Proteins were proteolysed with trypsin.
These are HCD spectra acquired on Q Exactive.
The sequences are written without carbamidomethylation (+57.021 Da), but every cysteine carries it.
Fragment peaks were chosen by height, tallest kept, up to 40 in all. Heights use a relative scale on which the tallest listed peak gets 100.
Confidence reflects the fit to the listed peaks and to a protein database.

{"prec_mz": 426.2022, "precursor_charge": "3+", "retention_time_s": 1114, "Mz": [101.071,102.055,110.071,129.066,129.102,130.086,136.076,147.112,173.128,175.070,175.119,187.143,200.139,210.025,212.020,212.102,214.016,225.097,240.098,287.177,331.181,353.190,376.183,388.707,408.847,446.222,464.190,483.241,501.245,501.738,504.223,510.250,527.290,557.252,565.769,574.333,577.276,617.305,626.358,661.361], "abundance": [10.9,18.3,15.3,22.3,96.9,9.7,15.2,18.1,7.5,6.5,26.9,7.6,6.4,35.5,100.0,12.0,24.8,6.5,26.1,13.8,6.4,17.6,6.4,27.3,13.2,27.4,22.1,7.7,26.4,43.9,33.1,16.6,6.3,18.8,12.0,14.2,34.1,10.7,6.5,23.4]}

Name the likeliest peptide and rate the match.
* EQQDAKLCER (confidence 99%)

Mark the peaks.
y1+ +R 175.119
y3+ +CE 464.190
y4+ +L 577.276
y5++ +K 353.190
y6++ +A 388.707
y7++ +D 446.222
y8++ +Q 510.250
y8-H2O++ 501.245
y8-NH3++ 501.738
y9-NH3++ 565.769
b2-H2O+ 240.098
a1+ 102.055
immonium Q 101.071

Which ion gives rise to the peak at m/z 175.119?
The signal at m/z 175.119 corresponds to y1+, namely the last residue (R), charge 1+.

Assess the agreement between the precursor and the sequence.
The expected m/z is 426.2032, making the error -2.3 ppm.

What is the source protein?
Tripartite motif-containing protein 26 (TRIM26, Q12899), residues 95 to 104.

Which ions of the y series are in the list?
y1, y3, y4, y5, y6, y7 and y8.